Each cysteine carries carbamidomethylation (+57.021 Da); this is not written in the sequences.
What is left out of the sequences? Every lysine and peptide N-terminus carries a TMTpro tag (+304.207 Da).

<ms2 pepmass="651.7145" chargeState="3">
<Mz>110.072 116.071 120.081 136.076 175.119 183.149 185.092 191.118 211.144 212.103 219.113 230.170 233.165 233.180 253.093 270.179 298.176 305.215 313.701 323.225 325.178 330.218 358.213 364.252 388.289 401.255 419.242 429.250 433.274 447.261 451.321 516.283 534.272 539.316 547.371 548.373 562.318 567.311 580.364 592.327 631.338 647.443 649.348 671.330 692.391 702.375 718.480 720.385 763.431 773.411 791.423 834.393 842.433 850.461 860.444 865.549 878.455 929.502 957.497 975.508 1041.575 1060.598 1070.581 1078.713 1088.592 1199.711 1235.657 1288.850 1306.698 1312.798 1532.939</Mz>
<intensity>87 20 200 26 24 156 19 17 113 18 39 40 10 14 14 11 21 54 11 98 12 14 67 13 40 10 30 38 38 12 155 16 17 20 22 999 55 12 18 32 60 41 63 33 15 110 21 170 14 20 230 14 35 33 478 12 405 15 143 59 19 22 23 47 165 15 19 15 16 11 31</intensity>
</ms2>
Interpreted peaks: 451.321: y1, 548.373: y2, 647.443: y3, 718.480: y4, 865.549: y5, 433.274: b1, 562.318: b2, 649.348: b3, 720.385: b4, 791.423: b5, 878.455: b6, 975.508: b7, 1088.592: b8, 1235.657: b9, 1306.698: b10, 631.338: b3-H2O, 702.375: b4-H2O, 773.411: b5-H2O, 860.444: b6-H2O, 957.497: b7-H2O, 1070.581: b8-H2O, 692.391: a4, 763.431: a5, 850.461: a6, 1060.598: a8, 183.149: int(PI-CO), 185.092: int(SP), 191.118: int(FA-CO), 211.144: int(PI), 219.113: int(FA), 298.176: int(SPI), 358.213: int(PIF), 429.250: int(PIFA), 120.081: imm(F), 305.215: whole tag
Possible identities:
1. QESAASPIFAVPK - firm
Modifications: only the fixed ones; Elemental formula: C77[13C]14H147N17[15N]4O25; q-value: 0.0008; Source protein: Synaptopodin-2 (SYNPO2, A0A9F2R280); Location: 1066-1078; Measured neutral mass: 1952.122 Da; Residues whose order the peaks leave open: none

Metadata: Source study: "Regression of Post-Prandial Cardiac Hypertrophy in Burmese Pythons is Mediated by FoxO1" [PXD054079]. The sample was sourced from Python bivittatus. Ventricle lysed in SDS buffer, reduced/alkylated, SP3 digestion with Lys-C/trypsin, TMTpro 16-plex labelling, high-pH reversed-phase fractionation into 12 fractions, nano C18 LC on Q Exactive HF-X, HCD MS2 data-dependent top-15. The sample: material: heart ventricle tissue; mixed: pooled feeding timepoints (TMT multiplex). The peptides come from proteins digested with trypsin. The mass spectrometer was Q Exactive HF-X. Peaks come from MaxQuant's processed lists, in which most multiply charged fragments are given as 1+.